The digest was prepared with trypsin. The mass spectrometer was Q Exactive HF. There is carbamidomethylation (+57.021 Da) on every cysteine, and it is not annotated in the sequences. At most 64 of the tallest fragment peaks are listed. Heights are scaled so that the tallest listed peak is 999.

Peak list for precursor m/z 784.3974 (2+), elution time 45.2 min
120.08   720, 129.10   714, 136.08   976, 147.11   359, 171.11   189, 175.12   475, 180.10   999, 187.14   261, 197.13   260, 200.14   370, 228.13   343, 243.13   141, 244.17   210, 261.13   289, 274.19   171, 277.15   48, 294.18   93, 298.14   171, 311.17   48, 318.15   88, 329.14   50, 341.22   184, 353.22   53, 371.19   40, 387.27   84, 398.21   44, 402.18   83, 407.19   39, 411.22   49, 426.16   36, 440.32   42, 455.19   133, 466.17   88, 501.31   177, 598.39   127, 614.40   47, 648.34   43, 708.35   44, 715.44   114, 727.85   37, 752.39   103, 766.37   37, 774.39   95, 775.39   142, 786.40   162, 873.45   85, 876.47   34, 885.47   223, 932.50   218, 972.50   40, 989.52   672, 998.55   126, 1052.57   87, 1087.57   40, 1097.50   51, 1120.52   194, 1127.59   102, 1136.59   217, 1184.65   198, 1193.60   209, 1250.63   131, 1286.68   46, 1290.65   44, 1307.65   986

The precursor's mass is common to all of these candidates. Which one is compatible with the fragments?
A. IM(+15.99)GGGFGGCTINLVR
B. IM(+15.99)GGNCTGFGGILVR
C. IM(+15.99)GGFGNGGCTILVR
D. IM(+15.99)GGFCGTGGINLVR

Pick A, IM(+15.99)GGGFGGCTINLVR. The b and y ions that match come to 15 for A, 10 for B, 10 for C and 11 for D.

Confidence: 0.90
Peak labels:
175.12	y1
274.19	y2
387.27	y3
501.31	y4
614.40	y5
715.44	y6
932.50	y8
989.52	y9
1136.59	y10
1193.60	y11
1250.63	y12
1307.65	y13
727.85	y14++
261.13	b2
318.15	b3
197.13	b2-CH4SO
311.17	b4-CH4SO
752.39	precursor-CH4SO++
341.22	INL internal
120.08	Imm-F